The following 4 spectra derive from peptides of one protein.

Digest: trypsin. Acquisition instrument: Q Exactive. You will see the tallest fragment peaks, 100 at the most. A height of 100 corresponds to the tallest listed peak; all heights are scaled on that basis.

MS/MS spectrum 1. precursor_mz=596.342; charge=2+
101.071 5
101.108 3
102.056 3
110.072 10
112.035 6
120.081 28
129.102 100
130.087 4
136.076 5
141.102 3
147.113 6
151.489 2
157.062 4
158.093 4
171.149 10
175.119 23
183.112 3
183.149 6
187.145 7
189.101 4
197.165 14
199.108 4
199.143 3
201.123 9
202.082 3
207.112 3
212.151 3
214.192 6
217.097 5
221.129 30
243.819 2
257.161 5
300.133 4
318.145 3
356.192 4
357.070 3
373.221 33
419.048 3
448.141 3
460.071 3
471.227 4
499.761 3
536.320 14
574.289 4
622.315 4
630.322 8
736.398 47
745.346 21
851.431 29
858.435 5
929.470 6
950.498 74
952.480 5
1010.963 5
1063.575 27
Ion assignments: 175.119 -> y1, 536.320 -> y4, 736.398 -> y6, 851.431 -> y7, 950.498 -> y8, 1063.575 -> y9, 158.093 -> y1-NH3, 257.161 -> y2-NH3, 101.108 -> a1, 214.192 -> a2, 102.056 -> Imm-E, 136.076 -> Imm-Y
Candidate peptides:
1. KIVDAEYVVR | 0.99
Probable co-eluting peptide: FSTIDAADPTR (2+, m/z 597.30): 373.221 -> y3, 630.322 -> y6, 745.346 -> y7, 858.435 -> y8

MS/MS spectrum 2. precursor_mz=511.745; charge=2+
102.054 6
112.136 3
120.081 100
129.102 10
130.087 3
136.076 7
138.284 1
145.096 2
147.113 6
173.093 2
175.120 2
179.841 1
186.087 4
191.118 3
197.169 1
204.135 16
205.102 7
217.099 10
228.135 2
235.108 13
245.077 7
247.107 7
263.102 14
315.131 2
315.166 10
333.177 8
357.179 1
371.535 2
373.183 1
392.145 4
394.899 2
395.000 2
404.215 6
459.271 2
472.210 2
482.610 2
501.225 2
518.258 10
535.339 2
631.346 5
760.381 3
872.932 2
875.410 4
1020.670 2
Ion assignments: 147.113 -> y1, 204.135 -> y2, 333.177 -> y3, 404.215 -> y4, 518.258 -> y5, 631.346 -> y6, 760.381 -> y7, 875.410 -> y8, 263.102 -> b2, 392.145 -> b3, 129.102 -> y1-H2O, 130.087 -> y1-NH3, 315.166 -> y3-H2O, 501.225 -> y5-NH3, 235.108 -> a2, 186.087 -> internal-NA, 228.135 -> internal-IN, 245.077 -> internal-DE, 315.131 -> internal-NAE, 357.179 -> internal-EIN, 102.054 -> Imm-E, 120.081 -> Imm-F
Candidate peptides:
1. FDEINAEGK | 0.99

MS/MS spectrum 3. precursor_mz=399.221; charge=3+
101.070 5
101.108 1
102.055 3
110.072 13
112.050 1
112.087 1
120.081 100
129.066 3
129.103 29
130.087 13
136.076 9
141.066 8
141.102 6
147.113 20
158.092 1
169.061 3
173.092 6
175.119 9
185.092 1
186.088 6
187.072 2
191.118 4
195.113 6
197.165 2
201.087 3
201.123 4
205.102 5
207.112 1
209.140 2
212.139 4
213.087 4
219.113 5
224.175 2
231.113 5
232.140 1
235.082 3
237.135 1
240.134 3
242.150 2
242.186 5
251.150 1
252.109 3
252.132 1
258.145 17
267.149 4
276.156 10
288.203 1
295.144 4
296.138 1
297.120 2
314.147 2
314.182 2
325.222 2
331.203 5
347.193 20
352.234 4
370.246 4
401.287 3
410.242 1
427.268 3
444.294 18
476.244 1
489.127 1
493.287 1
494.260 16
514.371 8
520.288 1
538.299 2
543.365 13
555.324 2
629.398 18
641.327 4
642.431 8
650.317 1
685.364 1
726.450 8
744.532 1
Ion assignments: 147.113 -> y1, 276.156 -> y2, 347.193 -> y3, 494.260 -> y4, 641.327 -> y5, 242.186 -> b2, 370.246 -> b3, 427.268 -> b4, 555.324 -> b5, 129.103 -> y1-H2O, 130.087 -> y1-NH3, 258.145 -> y2-H2O, 476.244 -> y4-H2O, 224.175 -> b2-H2O, 352.234 -> b3-H2O, 410.242 -> b4-NH3, 538.299 -> b5-NH3, 685.364 -> b6-NH3, 101.108 -> a1, 158.092 -> internal-QG-CO, 173.092 -> internal-AE-CO, 186.088 -> internal-QG, 191.118 -> internal-FA-CO, 201.087 -> internal-AE, 219.113 -> internal-FA, 242.150 -> internal-LQ, 267.149 -> internal-FF-CO, 295.144 -> internal-FF, 314.147 -> internal-QGQ, 101.070 -> Imm-Q, 102.055 -> Imm-E, 120.081 -> Imm-F
Candidate peptides:
1. KLQGQFFAEK | 0.99
Probable co-eluting peptide: APDIIIR (2+, m/z 399.25): 175.119 -> y1, 288.203 -> y2, 401.287 -> y3, 514.371 -> y4, 629.398 -> y5, 726.450 -> y6

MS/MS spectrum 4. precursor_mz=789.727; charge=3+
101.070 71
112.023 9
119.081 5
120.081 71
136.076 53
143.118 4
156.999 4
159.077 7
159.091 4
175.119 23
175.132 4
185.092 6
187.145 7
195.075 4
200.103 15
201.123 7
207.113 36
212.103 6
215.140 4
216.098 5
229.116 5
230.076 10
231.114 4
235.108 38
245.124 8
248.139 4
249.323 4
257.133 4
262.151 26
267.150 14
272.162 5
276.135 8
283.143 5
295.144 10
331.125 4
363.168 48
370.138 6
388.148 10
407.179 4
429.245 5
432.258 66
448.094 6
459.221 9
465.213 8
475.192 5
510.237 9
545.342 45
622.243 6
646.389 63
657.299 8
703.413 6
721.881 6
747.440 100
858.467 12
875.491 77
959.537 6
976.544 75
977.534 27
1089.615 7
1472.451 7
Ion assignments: 175.119 -> y1, 262.151 -> y2, 432.258 -> y4, 545.342 -> y5, 646.389 -> y6, 747.440 -> y7, 875.491 -> y8, 976.544 -> y9, 1089.615 -> y10, 235.108 -> b2, 363.168 -> b3, 510.237 -> b4, 657.299 -> b5, 245.124 -> y2-NH3, 858.467 -> y8-NH3, 429.245 -> y8-H2O^2, 207.113 -> a2, 159.077 -> internal-GT, 187.145 -> internal-LT-CO, 200.103 -> internal-AQ, 201.123 -> internal-LS, 215.140 -> internal-LT, 216.098 -> internal-TN, 230.076 -> internal-ND, 248.139 -> internal-QF-CO, 267.150 -> internal-FF-CO, 272.162 -> internal-TLG, 276.135 -> internal-QF, 295.144 -> internal-FF, 331.125 -> internal-TND, 388.148 -> internal-GTND, 101.070 -> Imm-Q, 120.081 -> Imm-F, 136.076 -> Imm-Y
Candidate peptides:
1. YAQFFSFGTNDLTQTTLGLSR | 0.99

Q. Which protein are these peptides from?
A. Pyruvate, phosphate dikinase (TPE_0041, S6A7R4, Treponema pedis).

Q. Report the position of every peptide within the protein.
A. KLQGQFFAEK (254-263), FDEINAEGK (264-272), KIVDAEYVVR (338-347), YAQFFSFGTNDLTQTTLGLSR (763-783).

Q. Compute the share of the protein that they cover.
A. Out of 976 residues, 50; that is 5%.